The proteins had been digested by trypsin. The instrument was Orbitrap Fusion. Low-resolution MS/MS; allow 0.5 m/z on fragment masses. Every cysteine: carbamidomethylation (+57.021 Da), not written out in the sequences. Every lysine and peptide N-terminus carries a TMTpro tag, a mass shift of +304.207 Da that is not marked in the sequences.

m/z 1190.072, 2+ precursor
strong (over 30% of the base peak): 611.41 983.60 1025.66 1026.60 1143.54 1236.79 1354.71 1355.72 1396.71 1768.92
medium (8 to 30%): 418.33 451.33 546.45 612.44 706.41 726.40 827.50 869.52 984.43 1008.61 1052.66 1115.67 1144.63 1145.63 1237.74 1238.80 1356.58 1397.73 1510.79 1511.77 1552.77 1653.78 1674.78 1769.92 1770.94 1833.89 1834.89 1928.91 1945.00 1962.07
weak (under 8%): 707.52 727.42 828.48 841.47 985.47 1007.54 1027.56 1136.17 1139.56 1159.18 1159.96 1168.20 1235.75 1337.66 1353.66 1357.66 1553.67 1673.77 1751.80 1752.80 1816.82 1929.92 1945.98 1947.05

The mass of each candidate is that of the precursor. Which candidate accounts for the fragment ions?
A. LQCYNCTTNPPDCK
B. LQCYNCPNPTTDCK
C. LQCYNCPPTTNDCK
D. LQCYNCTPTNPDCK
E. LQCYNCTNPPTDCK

B, that is, LQCYNCPNPTTDCK. Per candidate, the matched b and y ions number 18 for A, 23 for B, 20 for C, 18 for D and 20 for E.

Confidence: near certain, 99%
Matched peaks:
y1 451.33
y2 611.41
y3 726.40
y4 827.50
y6 1025.66
y7 1139.56
y8 1236.79
y9 1396.71
y10 1510.79
y11 1673.77
y12 1833.89
y13 1962.07
b1 418.33
b2 546.45
b3 706.41
b4 869.52
b5 983.60
b6 1143.54
b8 1354.71
b10 1552.77
b11 1653.78
b12 1768.92
b13 1928.91
y6-18 1007.54
y6-17 1008.61
y12-17 1816.82
b8-17 1337.66
b12-17 1751.80
a4 841.47
a6 1115.67
y2 isotope 612.44
b3 isotope 707.52
y3 isotope 727.42
b5 isotope 984.43
y6 isotope 1026.60
b6 isotope 1144.63
y8 isotope 1237.74
b8 isotope 1355.72
y9 isotope 1397.73
y10 isotope 1511.77
b10 isotope 1553.67
b12-17 isotope 1752.80
b12 isotope 1769.92
y12 isotope 1834.89
b13 isotope 1929.92